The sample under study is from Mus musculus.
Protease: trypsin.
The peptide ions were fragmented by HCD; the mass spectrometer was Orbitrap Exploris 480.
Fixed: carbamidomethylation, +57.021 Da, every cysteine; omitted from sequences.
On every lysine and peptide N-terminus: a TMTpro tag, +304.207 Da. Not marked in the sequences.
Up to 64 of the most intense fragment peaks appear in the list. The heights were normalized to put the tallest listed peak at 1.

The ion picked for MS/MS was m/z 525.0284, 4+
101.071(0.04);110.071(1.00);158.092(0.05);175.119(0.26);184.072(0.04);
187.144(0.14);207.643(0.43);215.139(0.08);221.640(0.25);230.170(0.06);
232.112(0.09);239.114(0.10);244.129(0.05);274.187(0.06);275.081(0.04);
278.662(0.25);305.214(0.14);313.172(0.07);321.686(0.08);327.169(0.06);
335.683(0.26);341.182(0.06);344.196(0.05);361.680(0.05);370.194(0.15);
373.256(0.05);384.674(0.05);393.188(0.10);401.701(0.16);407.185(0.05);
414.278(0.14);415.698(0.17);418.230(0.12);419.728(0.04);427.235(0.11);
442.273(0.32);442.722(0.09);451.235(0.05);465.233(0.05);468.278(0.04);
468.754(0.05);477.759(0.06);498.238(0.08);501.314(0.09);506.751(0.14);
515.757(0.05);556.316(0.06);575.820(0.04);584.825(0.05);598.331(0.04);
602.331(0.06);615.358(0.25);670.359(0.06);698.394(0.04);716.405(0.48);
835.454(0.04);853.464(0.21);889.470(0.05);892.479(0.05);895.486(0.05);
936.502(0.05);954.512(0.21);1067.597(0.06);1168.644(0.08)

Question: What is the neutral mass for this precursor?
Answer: The neutral mass is 2096.084 Da, from (m/z − 1.00728) × 4.

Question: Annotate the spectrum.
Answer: y1 = 175.12, y2 = 274.19, y3 = 373.26, y4 = 501.31, y5 = 615.36, y6 = 716.41, y7 = 853.46, y7++ = 427.24, y8 = 954.51, y8++ = 477.76, y9 = 1067.60, y10 = 1168.64, y10++ = 584.83, b1 = 442.27, b1++ = 221.64, b2 = 556.32, b2++ = 278.66, b3 = 670.36, b3++ = 335.68, b4++ = 415.70, b5++ = 465.23, b6++ = 515.76, y1-NH3 = 158.09, y5-NH3 = 598.33, y6-H2O = 698.39, y7-H2O = 835.45, y7-H2O++ = 418.23, y8-H2O = 936.50, y8-H2O++ = 468.75, y10-H2O++ = 575.82, b3-NH3++ = 327.17, b4-NH3++ = 407.19, b6-H2O++ = 506.75, a1 = 414.28, int(TL-CO) = 187.14, int(TL) = 215.14, int(TH) = 239.11, int(NC) = 275.08, Q immonium = 101.07, H immonium = 110.07, tag ion = 305.21

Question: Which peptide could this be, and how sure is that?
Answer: HNNCVTLTHTNQVVR (0.99)